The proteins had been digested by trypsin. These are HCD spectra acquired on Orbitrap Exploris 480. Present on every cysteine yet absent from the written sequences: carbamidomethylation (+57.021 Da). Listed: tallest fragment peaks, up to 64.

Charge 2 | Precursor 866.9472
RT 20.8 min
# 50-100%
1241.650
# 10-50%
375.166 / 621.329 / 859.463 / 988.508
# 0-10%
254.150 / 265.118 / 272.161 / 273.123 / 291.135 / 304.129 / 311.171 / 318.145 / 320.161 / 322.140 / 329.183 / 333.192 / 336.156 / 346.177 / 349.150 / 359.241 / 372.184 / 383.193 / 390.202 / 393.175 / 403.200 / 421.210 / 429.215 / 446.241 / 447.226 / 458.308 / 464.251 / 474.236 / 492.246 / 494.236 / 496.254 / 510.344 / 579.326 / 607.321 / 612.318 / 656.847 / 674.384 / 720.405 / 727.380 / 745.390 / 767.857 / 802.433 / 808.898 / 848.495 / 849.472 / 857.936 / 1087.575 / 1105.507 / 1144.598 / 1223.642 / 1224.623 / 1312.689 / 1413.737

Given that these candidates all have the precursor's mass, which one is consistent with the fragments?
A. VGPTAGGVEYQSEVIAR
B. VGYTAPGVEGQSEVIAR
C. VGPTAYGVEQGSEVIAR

Option B. Matching the b and y ions to the spectrum gives 5 for A, 16 for B and 9 for C.

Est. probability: 0.99
Assignments: [(254.150, "internal PGV"), (265.118, "internal YT"), (304.129, "internal GYT-18"), (318.145, "internal YTA-18"), (320.161, "b3"), (322.140, "internal GYT"), (336.156, "internal YTA"), (359.241, "y3"), (383.193, "internal PGVE"), (393.175, "internal GYTA"), (403.200, "b4-18"), (421.210, "b4"), (458.308, "y4"), (464.251, "a5"), (474.236, "b5-18"), (492.246, "b5"), (612.318, "y12-18(2+)"), (621.329, "y12(2+)"), (656.847, "y13(2+)"), (674.384, "y6"), (727.380, "b8-18"), (745.390, "b8"), (808.898, "y16-17(2+)"), (857.936, "precursor-18(2+)"), (859.463, "y8"), (988.508, "y9"), (1087.575, "y10"), (1144.598, "y11"), (1223.642, "y12-18"), (1224.623, "y12-17"), (1241.650, "y12"), (1312.689, "y13"), (1413.737, "y14")]